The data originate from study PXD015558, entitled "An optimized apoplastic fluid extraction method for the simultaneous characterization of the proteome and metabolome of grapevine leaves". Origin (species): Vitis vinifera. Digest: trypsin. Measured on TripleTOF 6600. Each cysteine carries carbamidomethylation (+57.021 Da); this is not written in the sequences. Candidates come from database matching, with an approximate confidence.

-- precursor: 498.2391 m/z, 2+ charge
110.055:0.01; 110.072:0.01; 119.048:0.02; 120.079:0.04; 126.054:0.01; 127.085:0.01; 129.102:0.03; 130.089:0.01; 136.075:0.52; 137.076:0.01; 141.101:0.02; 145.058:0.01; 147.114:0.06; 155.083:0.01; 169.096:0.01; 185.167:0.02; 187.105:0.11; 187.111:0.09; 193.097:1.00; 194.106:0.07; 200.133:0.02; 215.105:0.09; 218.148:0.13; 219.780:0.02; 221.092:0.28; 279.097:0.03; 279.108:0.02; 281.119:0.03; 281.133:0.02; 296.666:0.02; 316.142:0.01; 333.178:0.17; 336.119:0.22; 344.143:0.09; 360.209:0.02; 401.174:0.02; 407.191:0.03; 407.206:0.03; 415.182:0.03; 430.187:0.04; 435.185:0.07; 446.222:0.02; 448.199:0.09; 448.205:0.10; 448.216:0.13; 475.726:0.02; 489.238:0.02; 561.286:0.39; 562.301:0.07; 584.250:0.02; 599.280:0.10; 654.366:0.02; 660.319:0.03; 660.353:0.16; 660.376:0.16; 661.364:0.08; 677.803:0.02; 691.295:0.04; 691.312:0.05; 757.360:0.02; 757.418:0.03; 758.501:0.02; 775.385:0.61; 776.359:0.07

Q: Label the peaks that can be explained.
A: 129.102 = y1-H2O, 130.089 = y1-NH3, 136.075 = imm. Y, 137.076 = imm. Y isotope, 147.114 = y1, 187.105 = internal DV-CO, 193.097 = a2, 215.105 = internal DV, 218.148 = y2, 221.092 = b2, 279.097 = internal YD, 316.142 = y3-NH3, 333.178 = y3, 336.119 = b3, 344.143 = internal IDD, 407.191 = a4, 415.182 = internal IDDA, 430.187 = y4-H2O, 435.185 = b4, 448.205 = y4, 489.238 = p-H2O++, 561.286 = y5, 660.353 = y6, 661.364 = y6 isotope, 757.360 = y7-H2O, 775.385 = y7

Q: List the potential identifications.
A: GYDVIDDAK - 99%

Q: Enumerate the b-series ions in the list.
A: b2, b3 and b4.